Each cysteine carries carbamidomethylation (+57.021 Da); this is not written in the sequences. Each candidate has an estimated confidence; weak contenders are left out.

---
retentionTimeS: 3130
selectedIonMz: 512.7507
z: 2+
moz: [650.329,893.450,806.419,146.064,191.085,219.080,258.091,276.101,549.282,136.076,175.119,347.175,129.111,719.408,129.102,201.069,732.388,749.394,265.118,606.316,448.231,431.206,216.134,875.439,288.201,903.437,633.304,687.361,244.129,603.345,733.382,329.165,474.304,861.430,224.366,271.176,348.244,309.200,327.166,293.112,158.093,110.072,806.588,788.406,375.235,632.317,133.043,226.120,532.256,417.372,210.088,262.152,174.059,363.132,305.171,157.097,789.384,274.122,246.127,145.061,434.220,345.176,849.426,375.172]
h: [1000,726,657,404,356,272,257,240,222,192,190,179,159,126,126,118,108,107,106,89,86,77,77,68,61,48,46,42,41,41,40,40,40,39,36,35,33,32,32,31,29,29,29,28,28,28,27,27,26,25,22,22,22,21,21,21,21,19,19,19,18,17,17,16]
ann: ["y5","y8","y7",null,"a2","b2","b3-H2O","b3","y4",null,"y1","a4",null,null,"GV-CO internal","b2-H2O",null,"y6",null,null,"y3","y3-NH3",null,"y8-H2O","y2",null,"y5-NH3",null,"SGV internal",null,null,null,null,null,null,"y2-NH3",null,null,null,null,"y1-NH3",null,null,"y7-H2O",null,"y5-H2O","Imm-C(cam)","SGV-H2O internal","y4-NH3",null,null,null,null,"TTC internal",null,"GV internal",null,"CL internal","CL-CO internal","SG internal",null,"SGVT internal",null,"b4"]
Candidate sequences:
1. MSGVTTCLR: 99%
PTMs: only the fixed ones
Molecular formula: C40H73N13O14S2
Precursor mass error: +2.6 ppm
Matched intensity: 72%
Bonds covered: 8 of 8
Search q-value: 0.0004
Neutral mass: 1023.487 Da
Peptide ends: one end was not made by the enzyme
Stretches of unproven order: none

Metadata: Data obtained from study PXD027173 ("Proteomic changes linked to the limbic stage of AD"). Derived from Homo sapiens. Experimental condition: material: brain tissue, entorhinal cortex; clinical group: Alzheimer's disease (Braak stage III-IV); extract: NAS-d3 chemical acetylation, unenriched peptides (global proteome and acetylome). Enzyme used for proteolysis: trypsin. MS instrument: Q Exactive HF | fragmentation: HCD.